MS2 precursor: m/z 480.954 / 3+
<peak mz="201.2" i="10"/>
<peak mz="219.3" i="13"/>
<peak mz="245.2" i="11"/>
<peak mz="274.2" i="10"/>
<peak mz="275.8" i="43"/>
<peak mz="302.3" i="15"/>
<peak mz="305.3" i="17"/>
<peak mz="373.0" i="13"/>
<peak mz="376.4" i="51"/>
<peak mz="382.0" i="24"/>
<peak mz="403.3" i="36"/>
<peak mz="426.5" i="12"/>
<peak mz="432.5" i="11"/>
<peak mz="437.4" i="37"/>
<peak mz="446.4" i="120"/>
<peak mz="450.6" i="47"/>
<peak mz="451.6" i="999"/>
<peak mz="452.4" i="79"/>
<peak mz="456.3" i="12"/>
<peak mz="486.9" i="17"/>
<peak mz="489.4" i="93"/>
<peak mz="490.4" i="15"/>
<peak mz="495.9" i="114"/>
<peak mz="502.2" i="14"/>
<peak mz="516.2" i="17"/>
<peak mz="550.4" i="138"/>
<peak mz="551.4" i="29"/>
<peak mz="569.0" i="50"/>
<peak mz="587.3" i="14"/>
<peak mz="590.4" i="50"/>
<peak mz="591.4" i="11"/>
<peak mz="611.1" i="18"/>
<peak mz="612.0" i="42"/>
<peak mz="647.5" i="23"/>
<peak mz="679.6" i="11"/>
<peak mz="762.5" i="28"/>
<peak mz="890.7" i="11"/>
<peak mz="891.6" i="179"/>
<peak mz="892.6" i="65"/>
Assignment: (itraq8)-AGDLETVK(itraq8) (possible); alternatively (itraq8)-SQELEVK(itraq8) (unlikely)
Another sequence also explains some of the peaks.
Explained peaks (best match):
y1 451.6
b6 891.6
y2 550.4
b6²⁺ 446.4
b7²⁺ or y6-H2O²⁺ 495.9
b6 iso1 892.6
b1 376.4
y2²⁺ 275.8
b6-H2O²⁺ 437.4
y2 iso1 551.4
y4-H2O²⁺ 382.0

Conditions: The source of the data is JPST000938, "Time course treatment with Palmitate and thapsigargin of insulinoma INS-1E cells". The sample was obtained from Rattus rattus. Sample conditions: material: INS-1E insulinoma cells; strain: INS-1E. Digestion protease: trypsin. MS2 spectra: CID, acquired on LTQ Orbitrap Velos. Fragment tolerance: 0.5 m/z.